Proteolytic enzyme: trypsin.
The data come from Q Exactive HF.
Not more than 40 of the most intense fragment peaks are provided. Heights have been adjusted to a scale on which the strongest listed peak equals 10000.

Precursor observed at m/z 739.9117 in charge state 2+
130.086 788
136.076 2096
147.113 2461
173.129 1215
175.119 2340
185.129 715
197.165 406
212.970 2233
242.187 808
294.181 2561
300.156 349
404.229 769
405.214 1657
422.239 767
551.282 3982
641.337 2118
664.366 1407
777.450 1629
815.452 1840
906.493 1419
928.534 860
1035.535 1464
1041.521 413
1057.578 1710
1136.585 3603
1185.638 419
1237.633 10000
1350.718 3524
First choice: KLTTEELIEQFK [99%]
Mods: none
Precursor mass error: +4.1 ppm
Explained intensity: 78%
Precursor neutral mass: 1477.809 Da
Specificity: one end was not made by the enzyme
Stretches of unproven order: none
Fragment matches: y1-NH3 = 130.086, y1 = 147.113, b2 = 242.187, y2 = 294.181, y3-H2O = 404.229, y3-NH3 = 405.214, y3 = 422.239, y4 = 551.282, y5 = 664.366, y6 = 777.450, b7 = 815.452, y7 = 906.493, b8 = 928.534, y8 = 1035.535, b9 = 1057.578, y9 = 1136.585, b10 = 1185.638, y10 = 1237.633, y11 = 1350.718